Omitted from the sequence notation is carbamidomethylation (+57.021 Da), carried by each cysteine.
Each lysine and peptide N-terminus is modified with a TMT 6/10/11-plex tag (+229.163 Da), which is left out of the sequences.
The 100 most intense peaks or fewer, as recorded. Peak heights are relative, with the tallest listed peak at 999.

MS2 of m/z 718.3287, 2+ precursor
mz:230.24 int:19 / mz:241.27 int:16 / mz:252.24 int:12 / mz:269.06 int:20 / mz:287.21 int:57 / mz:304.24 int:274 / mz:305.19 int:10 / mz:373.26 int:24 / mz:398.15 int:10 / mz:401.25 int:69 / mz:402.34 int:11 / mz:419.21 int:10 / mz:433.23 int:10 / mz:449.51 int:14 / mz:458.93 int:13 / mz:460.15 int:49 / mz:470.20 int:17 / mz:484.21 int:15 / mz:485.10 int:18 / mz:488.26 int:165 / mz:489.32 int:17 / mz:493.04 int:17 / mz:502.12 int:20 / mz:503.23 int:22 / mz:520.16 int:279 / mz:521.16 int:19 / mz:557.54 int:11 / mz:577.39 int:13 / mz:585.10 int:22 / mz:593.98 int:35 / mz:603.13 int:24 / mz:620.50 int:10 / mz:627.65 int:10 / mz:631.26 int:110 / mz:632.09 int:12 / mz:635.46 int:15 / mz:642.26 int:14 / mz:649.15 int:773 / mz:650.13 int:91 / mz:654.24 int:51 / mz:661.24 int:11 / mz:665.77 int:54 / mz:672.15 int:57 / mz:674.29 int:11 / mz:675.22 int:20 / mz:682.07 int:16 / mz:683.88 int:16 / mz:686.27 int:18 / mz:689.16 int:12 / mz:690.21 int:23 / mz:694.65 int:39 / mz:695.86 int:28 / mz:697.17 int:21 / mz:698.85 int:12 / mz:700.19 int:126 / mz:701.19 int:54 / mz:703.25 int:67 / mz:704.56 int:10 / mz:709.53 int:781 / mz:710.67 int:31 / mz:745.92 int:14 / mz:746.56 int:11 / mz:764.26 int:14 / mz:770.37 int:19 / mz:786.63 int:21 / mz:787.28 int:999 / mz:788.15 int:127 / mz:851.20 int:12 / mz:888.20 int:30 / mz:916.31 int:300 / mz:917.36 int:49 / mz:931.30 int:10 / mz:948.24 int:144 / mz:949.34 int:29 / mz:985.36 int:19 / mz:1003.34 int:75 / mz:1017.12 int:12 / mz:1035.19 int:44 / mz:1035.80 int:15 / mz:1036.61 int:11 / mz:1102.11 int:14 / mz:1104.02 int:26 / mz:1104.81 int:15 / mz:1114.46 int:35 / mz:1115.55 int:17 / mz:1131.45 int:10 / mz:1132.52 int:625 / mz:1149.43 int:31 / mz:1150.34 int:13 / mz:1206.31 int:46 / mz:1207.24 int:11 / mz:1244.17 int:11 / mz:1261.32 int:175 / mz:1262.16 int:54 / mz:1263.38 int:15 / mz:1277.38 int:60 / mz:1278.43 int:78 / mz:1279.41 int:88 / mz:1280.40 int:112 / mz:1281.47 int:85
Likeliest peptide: GNSPSDESEER
Conf.: 0.99
Also possible: none
Molecular formula: C53[13C]4H91N16[15N]O26 | Intensity explained: 77% | Cleavages seen: 10 of 10 | Precursor neutral mass: 1434.643 Da | Order not fixed by the main ion series: none
Assignments:
b1+ 287.21
y2+ 304.24
a2+ 373.26
b2+ 401.25
b2+ isotope 402.34
a3+ 460.15
b3+ 488.26
b3+ isotope 489.32
y4-H2O+ 502.12
y4-NH3+ 503.23
y4+ 520.16
y4+ isotope 521.16
b4+ 585.10
y5-H2O+ 631.26
y5-H2O+ isotope 632.09
y5+ 649.15
y5+ isotope 650.13
b5-H2O+ 654.24
b5+ 672.15
precursor-H2O++ 709.53
b6+ 787.28
b6+ isotope 788.15
b7+ 916.31
b7+ isotope 917.36
y8+ 948.24
y8+ isotope 949.34
b8+ 1003.34
y9+ 1035.19
b9-H2O+ 1114.46
b9-H2O+ isotope 1115.55
b9+ 1132.52
y10+ 1149.43
y10+ isotope 1150.34
b10+ 1261.32
b10+ isotope 1262.16

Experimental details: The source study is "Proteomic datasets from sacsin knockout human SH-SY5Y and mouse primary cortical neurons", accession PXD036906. This sample is of Mus musculus origin. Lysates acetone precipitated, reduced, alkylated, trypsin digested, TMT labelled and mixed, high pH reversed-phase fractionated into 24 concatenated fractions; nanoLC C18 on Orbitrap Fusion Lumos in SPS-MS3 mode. Protease: trypsin. The spectra were recorded with CID fragmentation. Fragments were measured at unit resolution, so match them within 0.5 m/z.